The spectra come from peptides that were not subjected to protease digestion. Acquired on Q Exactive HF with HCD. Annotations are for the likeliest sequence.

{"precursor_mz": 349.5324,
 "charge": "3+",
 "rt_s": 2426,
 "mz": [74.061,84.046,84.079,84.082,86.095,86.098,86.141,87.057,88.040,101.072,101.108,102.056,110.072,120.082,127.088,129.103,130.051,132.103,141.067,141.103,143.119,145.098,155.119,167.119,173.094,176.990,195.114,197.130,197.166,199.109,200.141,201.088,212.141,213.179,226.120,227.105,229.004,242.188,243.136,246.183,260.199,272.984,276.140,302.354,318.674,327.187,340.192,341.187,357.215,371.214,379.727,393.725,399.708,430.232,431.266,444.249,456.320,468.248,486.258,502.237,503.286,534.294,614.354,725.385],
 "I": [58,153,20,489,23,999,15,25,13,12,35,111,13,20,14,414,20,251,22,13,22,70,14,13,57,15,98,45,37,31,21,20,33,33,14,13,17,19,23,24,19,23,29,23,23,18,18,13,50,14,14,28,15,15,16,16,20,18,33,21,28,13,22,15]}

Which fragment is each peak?
Imm-T at 74.061; Imm-E-H2O at 84.046; Imm-K-NH3 at 84.082; Imm-L/I at 86.098; Imm-D at 88.040; a1 at 101.108; Imm-E at 102.056; y1 at 132.103; b2 at 242.188; y2-H2O at 243.136; b3-NH3 at 340.192; b3 at 357.215; b7++ at 393.725; int EKTA at 430.232; b4-H2O at 468.248; b4 at 486.258; b5 at 614.354

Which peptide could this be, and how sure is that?
KIDEKTAEL (high)

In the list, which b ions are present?
b2, b3, b4, b5 and b7.